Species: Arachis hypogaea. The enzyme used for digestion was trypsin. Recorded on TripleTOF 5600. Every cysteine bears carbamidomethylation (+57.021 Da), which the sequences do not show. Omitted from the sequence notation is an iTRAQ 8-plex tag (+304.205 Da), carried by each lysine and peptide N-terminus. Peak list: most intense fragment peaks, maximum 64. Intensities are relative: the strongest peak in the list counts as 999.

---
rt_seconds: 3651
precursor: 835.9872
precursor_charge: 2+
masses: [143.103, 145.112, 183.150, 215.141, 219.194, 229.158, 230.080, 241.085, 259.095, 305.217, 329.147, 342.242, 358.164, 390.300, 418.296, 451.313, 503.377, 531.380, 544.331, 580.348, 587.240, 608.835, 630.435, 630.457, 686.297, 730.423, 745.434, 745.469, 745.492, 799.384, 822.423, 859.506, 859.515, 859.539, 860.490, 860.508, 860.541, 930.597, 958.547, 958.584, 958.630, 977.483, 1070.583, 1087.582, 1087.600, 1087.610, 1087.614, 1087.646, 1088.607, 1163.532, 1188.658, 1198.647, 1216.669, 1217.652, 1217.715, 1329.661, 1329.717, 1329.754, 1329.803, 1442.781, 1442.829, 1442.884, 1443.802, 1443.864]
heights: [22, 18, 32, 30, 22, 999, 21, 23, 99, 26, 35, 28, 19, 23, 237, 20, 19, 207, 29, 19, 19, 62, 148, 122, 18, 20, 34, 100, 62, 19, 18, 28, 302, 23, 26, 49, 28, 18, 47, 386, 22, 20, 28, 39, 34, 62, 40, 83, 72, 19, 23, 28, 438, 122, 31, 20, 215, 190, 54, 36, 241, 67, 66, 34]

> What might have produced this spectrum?
LLVDNVEELLPI (prob. 99%)

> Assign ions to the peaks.
229.158 → y2
342.242 → y3
418.296 → b1
531.380 → b2
630.457 → b3
745.469 → b4
859.515 → b5
958.584 → b6
1087.614 → b7
1216.669 → b8
1329.754 → b9
1442.829 → b10
1070.583 → b7-NH3
1198.647 → b8-H2O
390.300 → a1
503.377 → a2
329.147 → int. VDN